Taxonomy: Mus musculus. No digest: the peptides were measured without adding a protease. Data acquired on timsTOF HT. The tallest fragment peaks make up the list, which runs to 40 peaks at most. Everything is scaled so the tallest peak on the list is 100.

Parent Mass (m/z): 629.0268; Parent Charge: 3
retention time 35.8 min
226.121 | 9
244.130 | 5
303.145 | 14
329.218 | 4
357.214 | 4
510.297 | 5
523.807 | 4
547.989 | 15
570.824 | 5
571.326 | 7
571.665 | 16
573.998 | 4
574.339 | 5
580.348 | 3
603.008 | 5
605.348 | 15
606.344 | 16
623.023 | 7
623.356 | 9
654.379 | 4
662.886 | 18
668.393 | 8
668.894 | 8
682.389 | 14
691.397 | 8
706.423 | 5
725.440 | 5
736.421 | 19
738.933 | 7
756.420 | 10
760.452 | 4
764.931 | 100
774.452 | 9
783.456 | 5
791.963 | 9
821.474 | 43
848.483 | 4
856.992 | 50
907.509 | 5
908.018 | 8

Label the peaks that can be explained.
303.15 -> y2, 570.82 -> y9²⁺, 606.34 -> y10²⁺, 662.89 -> y11²⁺, 736.42 -> y12²⁺, 764.93 -> y13²⁺, 821.47 -> y14²⁺, 547.99 -> y14³⁺, 856.99 -> y15²⁺, 571.67 -> y15³⁺, 907.51 -> y16²⁺, 605.35 -> y16³⁺, 244.13 -> b3, 357.21 -> b4, 668.89 -> b13²⁺, 791.96 -> b15²⁺, 654.38 -> y11-NH3²⁺, 756.42 -> y13-NH3²⁺, 848.48 -> y15-NH3²⁺, 226.12 -> b3-H2O, 783.46 -> b15-NH3²⁺, 329.22 -> a4, 623.02 -> p-H2O³⁺, 571.33 -> y9²⁺ iso1, 623.36 -> p-H2O³⁺ iso1, 908.02 -> y16²⁺ iso1

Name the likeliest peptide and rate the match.
ATALGFLAHKRGLFVHF
How sure: 99%